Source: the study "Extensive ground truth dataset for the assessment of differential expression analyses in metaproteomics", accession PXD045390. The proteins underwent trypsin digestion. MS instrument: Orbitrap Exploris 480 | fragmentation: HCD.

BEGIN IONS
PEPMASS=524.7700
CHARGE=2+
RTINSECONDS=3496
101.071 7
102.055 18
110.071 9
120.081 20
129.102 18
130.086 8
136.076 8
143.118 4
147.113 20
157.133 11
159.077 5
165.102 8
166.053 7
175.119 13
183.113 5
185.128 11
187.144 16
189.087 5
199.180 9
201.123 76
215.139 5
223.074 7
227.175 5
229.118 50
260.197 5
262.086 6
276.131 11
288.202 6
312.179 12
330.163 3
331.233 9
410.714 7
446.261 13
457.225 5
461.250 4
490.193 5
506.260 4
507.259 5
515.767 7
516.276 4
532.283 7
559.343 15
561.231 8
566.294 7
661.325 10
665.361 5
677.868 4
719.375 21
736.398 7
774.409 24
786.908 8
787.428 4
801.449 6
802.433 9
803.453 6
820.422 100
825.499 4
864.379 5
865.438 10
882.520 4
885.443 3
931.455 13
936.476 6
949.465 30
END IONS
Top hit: VETC(cam)IDAIK
Assignment confidence: confident
Not ruled out: nothing close
Calculated monoisotopic mass: 1047.5270 Da
Precursor error: -1.5 ppm
Matched intensity: 58%
Backbone bonds with an ion: 8 of 8
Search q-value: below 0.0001
Peak assignments:
mz,ion
820.42,y7
201.12,a2
229.12,b2
949.47,y8
719.38,y6
147.11,y1
129.10,y1-H2O
102.06,immonium E
559.34,y5
931.46,y8-H2O
446.26,y4
157.13,internal AI-CO
185.13,internal AI
331.23,y3
130.09,y1-NH3
515.77,p-H2O^2
410.71,y7^2
262.09,internal TC(cam)
490.19,b4
260.20,y2
330.16,b3